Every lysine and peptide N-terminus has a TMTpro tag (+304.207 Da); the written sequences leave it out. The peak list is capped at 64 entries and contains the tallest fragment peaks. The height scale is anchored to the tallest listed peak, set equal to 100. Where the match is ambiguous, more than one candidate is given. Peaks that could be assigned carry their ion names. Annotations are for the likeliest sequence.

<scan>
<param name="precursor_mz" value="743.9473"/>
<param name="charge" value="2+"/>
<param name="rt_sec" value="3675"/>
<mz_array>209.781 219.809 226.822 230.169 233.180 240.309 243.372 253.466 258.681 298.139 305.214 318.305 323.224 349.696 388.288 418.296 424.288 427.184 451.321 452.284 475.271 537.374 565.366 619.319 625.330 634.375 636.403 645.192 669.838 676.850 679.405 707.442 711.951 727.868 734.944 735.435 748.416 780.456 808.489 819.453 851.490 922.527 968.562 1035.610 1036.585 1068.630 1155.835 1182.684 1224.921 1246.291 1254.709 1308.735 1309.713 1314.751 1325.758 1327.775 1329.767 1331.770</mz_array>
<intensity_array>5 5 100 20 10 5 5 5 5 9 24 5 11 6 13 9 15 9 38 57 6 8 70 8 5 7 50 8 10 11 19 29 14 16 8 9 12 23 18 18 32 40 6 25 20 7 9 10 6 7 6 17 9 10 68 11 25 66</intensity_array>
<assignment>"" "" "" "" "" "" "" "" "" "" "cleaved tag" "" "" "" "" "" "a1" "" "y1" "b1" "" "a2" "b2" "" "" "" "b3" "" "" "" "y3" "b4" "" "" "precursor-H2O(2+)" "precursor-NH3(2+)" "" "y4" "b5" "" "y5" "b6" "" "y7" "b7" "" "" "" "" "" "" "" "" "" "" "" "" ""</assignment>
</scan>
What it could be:
1. FLAATNNK [99%]
Modified residues: only the fixed ones
Precursor error: -0.0 ppm
Matched intensity: 45%
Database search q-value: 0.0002
Observed mass: 1485.880 Da

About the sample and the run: The digestion used trypsin. Which instrument? Orbitrap Fusion Lumos.